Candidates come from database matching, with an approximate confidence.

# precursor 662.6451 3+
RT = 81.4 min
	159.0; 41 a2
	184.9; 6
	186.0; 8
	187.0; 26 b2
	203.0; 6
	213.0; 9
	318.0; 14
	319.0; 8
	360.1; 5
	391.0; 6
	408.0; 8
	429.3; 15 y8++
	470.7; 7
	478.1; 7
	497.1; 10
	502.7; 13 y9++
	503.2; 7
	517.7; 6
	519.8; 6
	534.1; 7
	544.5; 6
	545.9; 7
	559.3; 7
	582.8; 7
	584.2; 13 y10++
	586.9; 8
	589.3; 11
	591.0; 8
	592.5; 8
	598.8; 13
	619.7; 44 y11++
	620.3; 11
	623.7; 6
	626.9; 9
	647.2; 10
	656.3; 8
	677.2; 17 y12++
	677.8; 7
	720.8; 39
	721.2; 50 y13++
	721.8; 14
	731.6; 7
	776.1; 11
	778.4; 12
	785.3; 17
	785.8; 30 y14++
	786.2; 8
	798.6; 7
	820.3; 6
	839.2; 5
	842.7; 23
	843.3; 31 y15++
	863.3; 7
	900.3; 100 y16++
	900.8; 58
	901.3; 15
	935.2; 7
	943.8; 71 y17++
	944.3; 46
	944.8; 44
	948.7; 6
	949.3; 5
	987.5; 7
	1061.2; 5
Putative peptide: VSDDESDAYFATRPLGSR
Match confidence: 0.99
Mods: none
Chemical formula: C84H128N24O32
Precursor error: +0.4 ppm
Protein match: Pyridoxine/pyridoxamine 5'-phosphate oxidase (pdxH, Q0K7Z0)

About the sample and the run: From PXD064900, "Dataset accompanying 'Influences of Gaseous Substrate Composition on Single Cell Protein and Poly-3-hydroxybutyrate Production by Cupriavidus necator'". Organism of origin: Cupriavidus necator H16. Experimental condition: strain: H16 (ATCC 17699); material: cell pellet; medium: defined minimal medium DSM 55 modified. enzyme=trypsin. Analysis was carried out on Orbitrap Fusion Lumos. Fragment tolerance: 0.5 m/z.